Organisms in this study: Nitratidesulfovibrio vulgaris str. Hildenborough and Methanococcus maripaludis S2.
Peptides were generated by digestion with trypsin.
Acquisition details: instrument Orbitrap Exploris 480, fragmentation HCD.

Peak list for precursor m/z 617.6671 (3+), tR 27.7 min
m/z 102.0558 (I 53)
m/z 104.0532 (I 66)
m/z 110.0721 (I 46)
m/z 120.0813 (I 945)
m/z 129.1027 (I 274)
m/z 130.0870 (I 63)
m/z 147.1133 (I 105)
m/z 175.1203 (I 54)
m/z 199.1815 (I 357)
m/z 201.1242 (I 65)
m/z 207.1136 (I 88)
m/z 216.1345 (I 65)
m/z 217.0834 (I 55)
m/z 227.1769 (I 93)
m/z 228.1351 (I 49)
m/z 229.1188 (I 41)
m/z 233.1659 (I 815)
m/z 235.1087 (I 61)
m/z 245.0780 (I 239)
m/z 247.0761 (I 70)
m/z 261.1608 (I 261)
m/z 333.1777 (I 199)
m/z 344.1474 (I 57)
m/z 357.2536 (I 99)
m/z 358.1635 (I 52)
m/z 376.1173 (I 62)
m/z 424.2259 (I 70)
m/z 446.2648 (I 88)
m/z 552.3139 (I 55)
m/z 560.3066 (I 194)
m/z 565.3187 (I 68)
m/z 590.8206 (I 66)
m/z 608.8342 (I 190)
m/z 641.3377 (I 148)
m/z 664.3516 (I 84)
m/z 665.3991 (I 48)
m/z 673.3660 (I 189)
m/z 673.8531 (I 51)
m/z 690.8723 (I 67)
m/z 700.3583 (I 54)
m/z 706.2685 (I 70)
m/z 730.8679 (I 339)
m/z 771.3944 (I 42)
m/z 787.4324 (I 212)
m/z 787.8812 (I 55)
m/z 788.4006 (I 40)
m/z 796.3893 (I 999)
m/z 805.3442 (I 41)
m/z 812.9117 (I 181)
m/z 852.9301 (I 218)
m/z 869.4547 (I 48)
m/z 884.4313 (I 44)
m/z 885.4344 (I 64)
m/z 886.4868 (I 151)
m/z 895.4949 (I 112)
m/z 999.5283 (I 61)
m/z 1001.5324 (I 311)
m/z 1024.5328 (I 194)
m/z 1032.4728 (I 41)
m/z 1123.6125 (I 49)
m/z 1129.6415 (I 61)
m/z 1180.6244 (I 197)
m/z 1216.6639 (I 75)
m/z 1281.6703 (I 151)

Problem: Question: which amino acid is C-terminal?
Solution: The residue is lysine (K).

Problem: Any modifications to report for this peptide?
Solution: The answer is no.

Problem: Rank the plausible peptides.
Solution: IIDEVTGVETEIKGGYK
Probability: 99%
Also possible: none

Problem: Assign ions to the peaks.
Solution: 102.0558 Imm-E | 129.1027 y1-H2O | 130.0870 y1-NH3 | 147.1133 y1 | 199.1815 a2 | 227.1769 b2 | 344.1474 internal DEV | 358.1635 internal IDE | 424.2259 y4 | 552.3139 y5 | 590.8206 y11++ | 641.3377 y12++ | 665.3991 y6 | 690.8723 y13++ | 771.3944 b15++ | 812.9117 y15++ | 852.9301 b16++ | 869.4547 y16++ | 895.4949 y8 | 1024.5328 y9 | 1123.6125 y10 | 1180.6244 y11 | 1281.6703 y12
Likely co-fragmented peptide: FLMDESKDVNINIGEK, charge 3, m/z 617.98; its peaks: 261.1608 b2 | 333.1777 y3 | 446.2648 y4 | 560.3066 y5 | 787.4324 y7 | 1001.5324 y9 | 1216.6639 y11